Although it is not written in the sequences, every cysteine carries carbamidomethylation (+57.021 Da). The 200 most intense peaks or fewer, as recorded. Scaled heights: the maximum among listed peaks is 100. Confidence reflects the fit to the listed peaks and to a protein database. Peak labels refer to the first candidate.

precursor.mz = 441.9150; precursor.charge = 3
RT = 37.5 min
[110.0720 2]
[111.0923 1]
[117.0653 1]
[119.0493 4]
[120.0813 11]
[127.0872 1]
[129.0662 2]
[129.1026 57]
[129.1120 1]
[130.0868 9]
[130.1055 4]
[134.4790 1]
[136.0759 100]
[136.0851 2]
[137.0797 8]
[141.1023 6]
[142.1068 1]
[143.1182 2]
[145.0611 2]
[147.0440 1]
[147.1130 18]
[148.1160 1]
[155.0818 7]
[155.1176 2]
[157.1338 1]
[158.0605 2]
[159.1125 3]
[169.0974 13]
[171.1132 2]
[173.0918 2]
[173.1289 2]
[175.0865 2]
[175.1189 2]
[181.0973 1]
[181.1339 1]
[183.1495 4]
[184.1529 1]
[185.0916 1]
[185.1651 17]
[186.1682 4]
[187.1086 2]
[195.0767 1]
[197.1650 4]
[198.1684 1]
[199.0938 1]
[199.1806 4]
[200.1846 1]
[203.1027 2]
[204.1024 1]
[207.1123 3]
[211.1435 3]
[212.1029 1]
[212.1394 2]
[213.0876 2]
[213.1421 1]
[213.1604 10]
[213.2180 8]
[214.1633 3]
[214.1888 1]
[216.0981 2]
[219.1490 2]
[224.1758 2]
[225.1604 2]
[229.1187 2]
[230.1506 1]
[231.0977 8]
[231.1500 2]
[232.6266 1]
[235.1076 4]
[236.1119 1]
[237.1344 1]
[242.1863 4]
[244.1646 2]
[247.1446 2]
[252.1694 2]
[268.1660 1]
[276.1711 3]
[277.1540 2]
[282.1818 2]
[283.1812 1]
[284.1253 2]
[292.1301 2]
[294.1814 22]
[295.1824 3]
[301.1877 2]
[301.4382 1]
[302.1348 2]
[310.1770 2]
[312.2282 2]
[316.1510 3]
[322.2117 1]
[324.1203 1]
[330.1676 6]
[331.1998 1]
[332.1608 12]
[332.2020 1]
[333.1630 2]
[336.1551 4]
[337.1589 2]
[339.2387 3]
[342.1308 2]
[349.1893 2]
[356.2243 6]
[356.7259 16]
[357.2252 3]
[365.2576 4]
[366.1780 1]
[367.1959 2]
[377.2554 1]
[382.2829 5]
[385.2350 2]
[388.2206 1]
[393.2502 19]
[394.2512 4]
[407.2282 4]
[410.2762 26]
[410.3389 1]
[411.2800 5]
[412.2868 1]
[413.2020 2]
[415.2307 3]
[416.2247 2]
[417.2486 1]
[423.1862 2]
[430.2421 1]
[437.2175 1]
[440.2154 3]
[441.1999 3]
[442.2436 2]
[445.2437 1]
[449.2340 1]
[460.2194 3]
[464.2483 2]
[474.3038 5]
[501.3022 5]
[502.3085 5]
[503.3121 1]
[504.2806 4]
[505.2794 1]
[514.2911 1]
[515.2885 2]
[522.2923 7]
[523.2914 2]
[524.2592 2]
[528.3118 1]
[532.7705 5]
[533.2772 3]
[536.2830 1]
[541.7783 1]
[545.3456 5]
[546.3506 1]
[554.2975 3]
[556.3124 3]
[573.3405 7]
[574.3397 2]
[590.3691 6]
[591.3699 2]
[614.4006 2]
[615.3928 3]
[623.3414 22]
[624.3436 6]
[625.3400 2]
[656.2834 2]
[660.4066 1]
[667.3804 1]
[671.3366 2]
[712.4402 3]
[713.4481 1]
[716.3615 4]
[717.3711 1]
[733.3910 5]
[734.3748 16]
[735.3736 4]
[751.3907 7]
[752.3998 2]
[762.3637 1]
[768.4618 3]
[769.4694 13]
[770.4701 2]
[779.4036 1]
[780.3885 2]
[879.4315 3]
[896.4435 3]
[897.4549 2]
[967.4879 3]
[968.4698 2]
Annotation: 136.08 immonium Y | 129.10 y(1)-H2O | 410.28 b(4) | 623.34 y(5) | 294.18 y(2) | 393.25 y(3) | 147.11 y(1) | 734.37 y(6)-NH3 | 169.10 internal PA | 332.16 internal PAY | 120.08 immonium F | 130.09 y(1)-NH3 | 137.08 immonium Y M+1 | 231.10 internal TE | 573.34 b(5) | 522.29 y(4) | 141.10 internal PA-CO | 330.17 internal TEV | 624.34 y(5) M+1 | 733.39 y(6)-H2O | 545.35 a(5) | 532.77 y(9)-H2O(2+) | 382.28 a(4) | 411.28 b(4) M+1 | 735.37 y(6)-NH3 M+1 | 183.15 internal LP-CO | 242.19 b(2) | 235.11 internal AY | 394.25 y(3) M+1 | 130.11 y(1)-H2O M+1 | 504.28 y(4)-H2O | 207.11 internal AY-CO | 556.31 b(5)-NH3 | 460.22 internal PAYQ | 533.28 y(9)-H2O(2+) M+1 | 276.17 y(2)-H2O | 896.44 y(7)-H2O | 339.24 b(3) | 967.49 y(8)-H2O | 295.18 y(2) M+1 | 211.14 internal LP | 203.10 internal TE-CO | 523.29 y(4) M+1 | 367.20 y(6)-H2O(2+) | 574.34 b(5) M+1 | 292.13 internal YQ | 333.16 internal PAY M+1 | 224.18 b(2)-H2O | 219.15 internal VF-CO | 225.16 b(2)-NH3 | 277.15 y(2)-NH3 | 229.12 internal EV | 213.09 internal TE-H2O | 968.47 y(8)-NH3 | 897.45 y(7)-H2O M+1 | 282.18 internal LPA | 247.14 internal VF | 541.78 y(9)(2+) | 546.35 a(5) M+1 | 322.21 b(3)-NH3 | 236.11 internal AY M+1 | 184.15 internal LP-CO M+1 | 214.19 a(2) | 142.11 internal PA-CO M+1 | 445.24 internal LPAY | 148.12 y(1) M+1 | 505.28 y(4)-H2O M+1 | 412.29 b(4) M+2
Peptide: KLPAYQTEVFK - confident, 99%
Precursor mass error: -0.2 ppm
Explained intensity: 62%
Bond coverage: 9 of 10
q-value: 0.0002
Source protein: Xanthine dehydrogenase/oxidase (xdh, E7F022)
Position in protein: 335-345
Taxon: Danio rerio
Neutral mass: 1322.723 Da
Order taken from the database: K1-L2

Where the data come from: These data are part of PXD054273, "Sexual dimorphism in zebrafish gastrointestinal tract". Source species: Danio rerio. The sample: material: gastrointestinal tract. Digestion of the proteins employed trypsin. The instrument was Q Exactive HF, and the fragmentation method was HCD.